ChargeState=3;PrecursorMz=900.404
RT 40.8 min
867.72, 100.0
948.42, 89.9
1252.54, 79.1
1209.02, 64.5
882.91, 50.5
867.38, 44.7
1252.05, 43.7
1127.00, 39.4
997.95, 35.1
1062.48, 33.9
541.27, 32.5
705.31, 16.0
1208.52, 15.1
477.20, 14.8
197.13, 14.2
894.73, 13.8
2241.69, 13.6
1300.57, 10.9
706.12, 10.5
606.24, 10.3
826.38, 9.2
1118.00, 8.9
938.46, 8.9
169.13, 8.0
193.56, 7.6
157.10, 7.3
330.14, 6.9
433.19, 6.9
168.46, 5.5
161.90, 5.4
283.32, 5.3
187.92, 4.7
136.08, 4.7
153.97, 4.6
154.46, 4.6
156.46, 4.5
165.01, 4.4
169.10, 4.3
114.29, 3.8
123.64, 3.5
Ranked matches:
1. VPSYEEVMNTNYSEARGEEQNPR [90%]
Modifications: none
Chemical formula: C112H171N33O43S
Monoisotopic mass: 2698.1929 Da
Bond coverage: 8 of 22
Species: Homo sapiens
Order not shown by the fragments: N9-R23
Explained peaks: 882.91 [y15++], 948.42 [y16++], 997.95 [y17++], 1062.48 [y18++], 1127.00 [y19++], 1208.52 [y20++], 1252.05 [y21++], 1300.57 [y22++], 867.38 [y22+++], 197.13 [b2+], 705.31 [b6+], 1118.00 [y19-H2O++], 169.13 [a2+], 894.73 [precursor-NH3+++], 330.14 [int(NTN)], 477.20 [int(PSYE)], 606.24 [int(PSYEE)], 136.08 [immonium Y], 867.72 [y22+++ M+1], 1252.54 [y21++ M+1]

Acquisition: The sample was sourced from Homo sapiens. Fragmentation mode: HCD.